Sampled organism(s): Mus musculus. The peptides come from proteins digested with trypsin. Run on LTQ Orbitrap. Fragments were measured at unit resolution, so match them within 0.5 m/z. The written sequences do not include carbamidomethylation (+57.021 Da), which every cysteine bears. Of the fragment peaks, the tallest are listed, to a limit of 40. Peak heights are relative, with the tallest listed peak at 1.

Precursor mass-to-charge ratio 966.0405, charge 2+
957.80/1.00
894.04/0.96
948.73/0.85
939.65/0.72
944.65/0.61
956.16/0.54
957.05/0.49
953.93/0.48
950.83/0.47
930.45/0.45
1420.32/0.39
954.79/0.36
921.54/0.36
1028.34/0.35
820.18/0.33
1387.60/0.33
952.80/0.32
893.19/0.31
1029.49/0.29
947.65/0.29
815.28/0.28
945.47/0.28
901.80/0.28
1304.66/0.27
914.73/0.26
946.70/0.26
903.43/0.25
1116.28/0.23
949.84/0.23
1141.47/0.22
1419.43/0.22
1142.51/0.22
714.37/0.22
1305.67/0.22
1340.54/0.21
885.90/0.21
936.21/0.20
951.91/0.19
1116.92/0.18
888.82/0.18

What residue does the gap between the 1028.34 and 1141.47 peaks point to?
The match is leucine or isoleucine (L/I): gap 113.13, residue mass 113.08.

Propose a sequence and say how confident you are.
GVNLKDYLNVTAVHLFK
Probability: 99%
Runners-up: nothing close

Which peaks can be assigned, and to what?
714.37	y6
815.28	y7
903.43	b8
1028.34	y9
1029.49	y9 13C
1116.28	b10
1141.47	y10
1304.66	y11
1305.67	y11 13C
1387.60	b13
1419.43	y12

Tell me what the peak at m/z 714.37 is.
Peak at m/z 714.37, assigned y6: the last 6 residues (AVHLFK), charge 1+.

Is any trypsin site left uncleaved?
It contains 1, located after K5.